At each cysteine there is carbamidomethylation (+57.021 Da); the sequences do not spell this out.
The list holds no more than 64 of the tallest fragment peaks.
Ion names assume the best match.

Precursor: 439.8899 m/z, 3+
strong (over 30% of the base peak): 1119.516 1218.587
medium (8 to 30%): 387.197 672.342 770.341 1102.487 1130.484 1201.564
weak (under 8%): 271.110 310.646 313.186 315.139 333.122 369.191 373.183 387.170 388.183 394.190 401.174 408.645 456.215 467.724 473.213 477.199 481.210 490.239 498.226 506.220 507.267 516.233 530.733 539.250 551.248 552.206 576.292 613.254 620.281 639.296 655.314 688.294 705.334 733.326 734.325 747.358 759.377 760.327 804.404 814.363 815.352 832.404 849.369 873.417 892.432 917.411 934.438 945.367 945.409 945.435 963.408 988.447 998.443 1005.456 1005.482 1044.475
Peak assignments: 387.197 is y3 +PDR, 516.233 is y4 +E, 672.342 is y5 +R, 394.190 is y6^2 +D, 934.438 is y7 +F, 467.724 is y7^2, 1005.482 is y8 +A, 1119.516 is y9 +N, 1218.587 is y10 +V, 313.186 is b3 +VVN, 369.191 is y3-H2O, 498.226 is y4-H2O, 655.314 is y5-NH3, 770.341 is y6-NH3, 917.411 is y7-NH3, 988.447 is y8-NH3, 1102.487 is y9-NH3, 551.248 is y9-H2O^2, 1201.564 is y10-NH3, 490.239 is int(AFDR)
First choice: VVNAFDREPDR
Chance of being right: 99%
Alternatives: none
Modifications: none
Chemical formula: C56H88N18O19
Precursor error: +0.4 ppm
Intensity explained: 68%
Cleavages seen: 8 of 10
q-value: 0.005
Protein: TonB-dependent outer membrane receptor ChvT (chvT, A0A0H3CCA6)
Protein positions: 1058-1068
Organism: Caulobacter vibrioides
Residues whose order the peaks leave open: P9-R11

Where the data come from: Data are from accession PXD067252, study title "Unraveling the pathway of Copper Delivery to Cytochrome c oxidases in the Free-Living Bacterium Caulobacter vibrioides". The sample comes from Caulobacter vibrioides NA1000. Conditions of this sample: strain: NA1000; material: whole cells. Protease for the digest: trypsin. Instrument | timsTOF Pro.